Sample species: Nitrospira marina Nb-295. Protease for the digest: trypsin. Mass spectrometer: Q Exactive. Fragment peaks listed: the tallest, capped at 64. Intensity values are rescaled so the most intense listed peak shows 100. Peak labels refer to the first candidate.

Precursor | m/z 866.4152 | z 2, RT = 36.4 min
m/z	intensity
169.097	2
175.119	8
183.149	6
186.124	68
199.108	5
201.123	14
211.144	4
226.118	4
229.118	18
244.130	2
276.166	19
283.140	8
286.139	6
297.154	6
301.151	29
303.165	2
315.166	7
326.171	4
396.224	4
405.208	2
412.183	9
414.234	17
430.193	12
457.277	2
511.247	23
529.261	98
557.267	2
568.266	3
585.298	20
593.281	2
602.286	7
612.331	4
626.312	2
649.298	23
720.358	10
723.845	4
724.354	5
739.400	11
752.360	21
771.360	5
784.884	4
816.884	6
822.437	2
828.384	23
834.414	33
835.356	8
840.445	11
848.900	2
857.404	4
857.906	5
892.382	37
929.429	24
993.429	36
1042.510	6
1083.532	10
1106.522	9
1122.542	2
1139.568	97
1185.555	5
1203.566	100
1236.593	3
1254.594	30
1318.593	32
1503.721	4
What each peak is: 175.12 (y1) | 183.15 (PL-CO internal) | 186.12 (GK internal) | 201.12 (a2) | 211.14 (PL internal) | 229.12 (b2) | 244.13 (KD internal) | 276.17 (y2) | 286.14 (b3) | 297.15 (EGK-H2O internal) | 301.15 (GKD internal) | 315.17 (EGK internal) | 326.17 (DPL internal) | 396.22 (b4-H2O) | 405.21 (y3) | 414.23 (b4) | 430.19 (EGKD internal) | 511.25 (b5-H2O) | 529.26 (b5) | 585.30 (y5-CH4SO) | 593.28 (y11-H2O 2+) | 602.29 (y11 2+) | 626.31 (b6) | 649.30 (y5) | 720.36 (y14-CH4SO 2+) | 723.85 (y13 2+) | 739.40 (b7) | 752.36 (y14 2+) | 771.36 (y7-CH4SO) | 784.88 (y15-CH4SO 2+) | 816.88 (y15 2+) | 822.44 (b8-H2O) | 828.38 (y8-CH4SO) | 834.41 (parent-CH4SO 2+) | 835.36 (y7) | 840.45 (b8) | 857.40 (parent-H2O 2+) | 857.91 (parent-NH3 2+) | 892.38 (y8) | 929.43 (y9-CH4SO) | 993.43 (y9) | 1042.51 (y10-CH4SO) | 1083.53 (b11) | 1106.52 (y10) | 1139.57 (y11-CH4SO) | 1185.56 (y11-H2O) | 1203.57 (y11) | 1254.59 (y12-CH4SO) | 1318.59 (y12) | 1503.72 (y14)
Best hit: VEGKDPLTGGEPM[+15.9949]ETR [0.99]
Mods: oxidation on M13 | Elemental formula: C71H118N20O28S | Precursor error: +0.8 ppm | Intensity explained: 95%